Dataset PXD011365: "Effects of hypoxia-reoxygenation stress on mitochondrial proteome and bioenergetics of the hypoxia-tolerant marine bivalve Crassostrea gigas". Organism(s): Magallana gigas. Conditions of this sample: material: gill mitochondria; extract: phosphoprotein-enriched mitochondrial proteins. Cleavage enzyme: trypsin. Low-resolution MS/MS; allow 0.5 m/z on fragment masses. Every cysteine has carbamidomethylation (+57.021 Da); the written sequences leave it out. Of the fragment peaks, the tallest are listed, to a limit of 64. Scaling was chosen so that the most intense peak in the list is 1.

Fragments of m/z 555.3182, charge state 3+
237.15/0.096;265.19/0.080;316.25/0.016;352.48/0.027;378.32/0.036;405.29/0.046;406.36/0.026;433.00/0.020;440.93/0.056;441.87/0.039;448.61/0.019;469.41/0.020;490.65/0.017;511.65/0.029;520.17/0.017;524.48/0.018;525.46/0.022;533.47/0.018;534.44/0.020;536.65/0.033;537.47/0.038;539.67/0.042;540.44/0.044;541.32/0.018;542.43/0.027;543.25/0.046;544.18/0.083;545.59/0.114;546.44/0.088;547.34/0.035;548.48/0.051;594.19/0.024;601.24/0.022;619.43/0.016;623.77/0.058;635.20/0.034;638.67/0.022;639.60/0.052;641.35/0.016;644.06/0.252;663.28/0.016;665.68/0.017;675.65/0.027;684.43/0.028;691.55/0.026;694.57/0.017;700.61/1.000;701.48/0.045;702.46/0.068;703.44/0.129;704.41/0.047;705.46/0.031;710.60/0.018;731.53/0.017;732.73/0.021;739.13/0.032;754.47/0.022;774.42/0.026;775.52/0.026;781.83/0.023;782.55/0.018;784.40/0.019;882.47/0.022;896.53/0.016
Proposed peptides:
- TYLYTLQLQAPKPK [confident, 99%]
Molecular formula: C79H126N18O21; Error: -1.0 ppm; Matched intensity: 44%; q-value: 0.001; Precursor neutral mass: 1662.933 Da; Order taken from the database: T1-Y2, Y4-Q9, A10-K14
Fragment matches:
- 700.61: y12^2+
- 644.06: y11^2+
- 237.15: a2
- 265.19: b2
- 540.44: y5
- 378.32: b3